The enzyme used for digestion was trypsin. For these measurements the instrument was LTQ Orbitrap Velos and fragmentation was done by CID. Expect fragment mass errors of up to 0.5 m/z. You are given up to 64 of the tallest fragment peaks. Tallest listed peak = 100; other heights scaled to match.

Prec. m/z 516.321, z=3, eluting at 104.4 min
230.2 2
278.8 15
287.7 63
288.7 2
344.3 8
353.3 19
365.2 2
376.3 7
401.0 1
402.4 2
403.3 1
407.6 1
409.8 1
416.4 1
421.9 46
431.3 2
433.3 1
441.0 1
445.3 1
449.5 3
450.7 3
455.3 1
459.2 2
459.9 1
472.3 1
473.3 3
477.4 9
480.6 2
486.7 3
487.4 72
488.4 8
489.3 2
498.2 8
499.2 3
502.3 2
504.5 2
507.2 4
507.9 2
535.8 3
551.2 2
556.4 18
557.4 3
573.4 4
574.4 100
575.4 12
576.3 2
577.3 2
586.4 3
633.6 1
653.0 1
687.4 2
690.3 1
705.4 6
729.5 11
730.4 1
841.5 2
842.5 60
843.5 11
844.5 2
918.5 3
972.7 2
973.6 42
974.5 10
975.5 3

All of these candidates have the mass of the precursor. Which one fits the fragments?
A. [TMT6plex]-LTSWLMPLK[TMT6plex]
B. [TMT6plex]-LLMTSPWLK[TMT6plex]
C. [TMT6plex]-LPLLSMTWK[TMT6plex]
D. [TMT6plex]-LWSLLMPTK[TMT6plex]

Best fit: D
Match counts for b and y ions: 3 for A, 3 for B, 3 for C and 10 for D.

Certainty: 99%
Ion assignments: 376.3 (y1), 477.4 (y2), 574.4 (y3), 287.7 (y3²⁺), 705.4 (y4), 353.3 (y4²⁺), 729.5 (b4), 842.5 (b5), 421.9 (b5²⁺), 973.6 (b6), 487.4 (b6²⁺), 535.8 (b7²⁺), 586.4 (b8²⁺), 459.2 (y2-H2O), 556.4 (y3-H2O), 687.4 (y4-H2O), 344.3 (y4-H2O²⁺), 577.3 (b8-H2O²⁺), 575.4 (y3 13C), 730.4 (b4 13C), 843.5 (b5 13C), 974.5 (b6 13C)